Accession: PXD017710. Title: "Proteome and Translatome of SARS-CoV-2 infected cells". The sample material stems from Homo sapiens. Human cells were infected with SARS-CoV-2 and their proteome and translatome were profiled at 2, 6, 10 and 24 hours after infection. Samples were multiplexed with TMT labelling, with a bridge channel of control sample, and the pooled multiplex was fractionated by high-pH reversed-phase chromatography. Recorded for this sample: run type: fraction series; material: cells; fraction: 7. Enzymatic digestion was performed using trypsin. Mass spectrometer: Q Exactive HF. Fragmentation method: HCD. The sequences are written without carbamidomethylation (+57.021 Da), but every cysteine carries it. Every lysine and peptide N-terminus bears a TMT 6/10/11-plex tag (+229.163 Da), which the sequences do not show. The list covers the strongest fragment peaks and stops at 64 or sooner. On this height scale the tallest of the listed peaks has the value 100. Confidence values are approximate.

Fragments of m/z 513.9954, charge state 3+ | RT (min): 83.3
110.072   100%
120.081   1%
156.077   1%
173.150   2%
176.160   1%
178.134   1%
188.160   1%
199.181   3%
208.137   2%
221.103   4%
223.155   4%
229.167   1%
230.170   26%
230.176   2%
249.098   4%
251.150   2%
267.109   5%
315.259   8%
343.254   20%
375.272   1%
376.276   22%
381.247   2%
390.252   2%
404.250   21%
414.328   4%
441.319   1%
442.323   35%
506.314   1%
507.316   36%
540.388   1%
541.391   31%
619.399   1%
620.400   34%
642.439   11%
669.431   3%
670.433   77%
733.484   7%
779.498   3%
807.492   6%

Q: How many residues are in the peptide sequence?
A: It contains 9 residues.

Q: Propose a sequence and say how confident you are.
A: IVVEHIIMK
Posterior probability: 99%

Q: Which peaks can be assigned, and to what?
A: 110.072 (immonium H), 223.155 (internal-HI-CO), 230.170 (whole tag), 249.098 (internal-EH-H2O), 251.150 (internal-HI), 267.109 (internal-EH), 315.259 (a1), 343.254 (b1), 376.276 (y1), 404.250 (b5++), 414.328 (a2), 442.323 (b2), 507.316 (y2), 541.391 (b3), 620.400 (y3), 642.439 (a4), 670.433 (b4), 733.484 (y4), 779.498 (a5), 807.492 (b5)